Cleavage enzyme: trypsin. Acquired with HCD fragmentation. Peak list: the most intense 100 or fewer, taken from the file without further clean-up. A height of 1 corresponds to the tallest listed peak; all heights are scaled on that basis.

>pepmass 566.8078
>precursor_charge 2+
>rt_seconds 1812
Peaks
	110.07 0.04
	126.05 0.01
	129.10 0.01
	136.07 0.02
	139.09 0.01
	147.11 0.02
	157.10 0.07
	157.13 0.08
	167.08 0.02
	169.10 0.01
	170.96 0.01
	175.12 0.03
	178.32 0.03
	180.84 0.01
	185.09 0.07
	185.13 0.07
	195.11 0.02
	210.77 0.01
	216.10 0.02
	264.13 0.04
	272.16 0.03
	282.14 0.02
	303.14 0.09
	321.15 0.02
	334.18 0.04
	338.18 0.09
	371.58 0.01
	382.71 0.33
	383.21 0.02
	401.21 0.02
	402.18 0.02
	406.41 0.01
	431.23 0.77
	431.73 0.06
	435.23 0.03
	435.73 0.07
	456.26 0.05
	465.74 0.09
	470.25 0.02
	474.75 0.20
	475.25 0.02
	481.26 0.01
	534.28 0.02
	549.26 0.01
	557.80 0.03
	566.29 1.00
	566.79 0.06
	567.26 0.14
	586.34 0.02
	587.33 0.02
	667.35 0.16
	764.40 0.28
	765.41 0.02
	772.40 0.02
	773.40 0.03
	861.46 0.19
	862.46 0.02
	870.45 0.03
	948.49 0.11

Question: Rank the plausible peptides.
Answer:
1) ALSPPPNPPSR - 99%

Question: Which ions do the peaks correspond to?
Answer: 157.10: SP-CO internal | 157.13: a2 | 167.08: SP-H2O internal | 175.12: y1 | 185.09: SP internal | 185.13: b2 | 195.11: PP internal | 264.13: SPP-H2O internal | 272.16: b3 | 282.14: SPP internal | 334.18: y6²⁺ | 382.71: y7²⁺ | 383.21: y7²⁺ M+1 | 431.23: y8²⁺ | 431.73: y8²⁺ M+1 | 456.26: y4 | 465.74: y9-H2O²⁺ | 474.75: y9²⁺ | 475.25: y9²⁺ M+1 | 557.80: parent-H2O²⁺ | 667.35: y6 | 764.40: y7 | 765.41: y7 M+1 | 861.46: y8 | 862.46: y8 M+1 | 948.49: y9

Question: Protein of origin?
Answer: RHTO0S07e00100g1_1 (RHTO0S_07e00100g, A0A061AYC0, Rhodotorula toruloides), residues 183 to 193 (other genes whose proteins hold it: 3).

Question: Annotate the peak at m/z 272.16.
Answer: At m/z 272.16 the ion is b3, which denotes the first 3 residues (ALS), charge 1+.

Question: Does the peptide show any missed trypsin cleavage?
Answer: None.